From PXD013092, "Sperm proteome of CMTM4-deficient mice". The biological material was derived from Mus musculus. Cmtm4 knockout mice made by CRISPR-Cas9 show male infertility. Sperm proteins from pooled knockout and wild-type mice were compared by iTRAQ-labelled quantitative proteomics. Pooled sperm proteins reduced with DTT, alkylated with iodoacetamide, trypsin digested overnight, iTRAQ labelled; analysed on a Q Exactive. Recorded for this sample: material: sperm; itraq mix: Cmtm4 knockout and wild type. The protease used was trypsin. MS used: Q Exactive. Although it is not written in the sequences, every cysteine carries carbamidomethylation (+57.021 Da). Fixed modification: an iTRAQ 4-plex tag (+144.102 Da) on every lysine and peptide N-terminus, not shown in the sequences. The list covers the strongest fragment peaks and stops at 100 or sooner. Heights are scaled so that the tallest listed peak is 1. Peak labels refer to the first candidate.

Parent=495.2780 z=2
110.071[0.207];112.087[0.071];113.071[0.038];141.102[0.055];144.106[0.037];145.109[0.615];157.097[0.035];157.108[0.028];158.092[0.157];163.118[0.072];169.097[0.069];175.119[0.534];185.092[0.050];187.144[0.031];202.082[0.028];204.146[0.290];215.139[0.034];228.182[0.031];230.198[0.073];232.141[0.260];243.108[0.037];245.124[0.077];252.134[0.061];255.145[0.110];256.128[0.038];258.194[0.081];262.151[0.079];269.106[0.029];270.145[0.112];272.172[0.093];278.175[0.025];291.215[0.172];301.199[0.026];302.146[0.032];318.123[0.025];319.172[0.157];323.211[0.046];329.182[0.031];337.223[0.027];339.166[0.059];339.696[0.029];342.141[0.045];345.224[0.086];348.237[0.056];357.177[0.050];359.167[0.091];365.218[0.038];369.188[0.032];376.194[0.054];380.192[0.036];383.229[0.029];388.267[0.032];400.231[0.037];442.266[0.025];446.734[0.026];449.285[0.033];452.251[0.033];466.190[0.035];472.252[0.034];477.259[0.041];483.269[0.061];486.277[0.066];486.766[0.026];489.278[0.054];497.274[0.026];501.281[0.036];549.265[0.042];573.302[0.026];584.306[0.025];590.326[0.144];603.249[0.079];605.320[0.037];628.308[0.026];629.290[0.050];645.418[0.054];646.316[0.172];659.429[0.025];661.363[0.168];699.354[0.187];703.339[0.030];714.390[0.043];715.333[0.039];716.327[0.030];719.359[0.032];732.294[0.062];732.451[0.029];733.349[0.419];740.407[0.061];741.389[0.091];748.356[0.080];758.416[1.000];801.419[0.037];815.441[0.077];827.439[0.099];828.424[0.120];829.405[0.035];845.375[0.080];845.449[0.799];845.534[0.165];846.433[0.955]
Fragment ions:
- y1 +R, 175.119
- y2 +S, 262.151
- y3 +N, 376.194
- y4 +L, 489.278
- y5 +T, 590.326
- y6 +A, 661.363
- y7 +P, 758.416
- b1 +S, 232.141
- b3 +PA, 400.231
- b4 +T, 501.281
- b7 +LNS, 815.441
- y1-H2O, 157.108
- y1-NH3, 158.092
- y2-NH3, 245.124
- y3-NH3, 359.167
- y4-NH3, 472.252
- y5-NH3, 573.302
- y7-H2O, 740.407
- y7-NH3, 741.389
- b4-H2O, 483.269
- a1, 204.146
- a2, 301.199
- p-H2O(2+), 486.277
- p-NH3(2+), 486.766
- internal PAT-H2O, 252.134
- internal PAT, 270.145
- internal TLN, 329.182
- internal PATL, 383.229
- internal PATLN, 497.274
- internal PATLNS, 584.306
- imm(R-NH3), 112.087
- cleaved tag, 145.109
Candidate sequences:
1) SPATLNSR, 99%
Molecular formula: C38[13C]3H72N13[15N]O14
Calculated mass: 988.5423 Da
Precursor mass error: -0.9 ppm
Explained intensity: 42%
Bonds covered: 7 of 7
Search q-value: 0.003
Species: Sus scrofa
Precursor neutral mass: 988.541 Da
Cleavage: one end was not made by the enzyme
Stretches of unproven order: none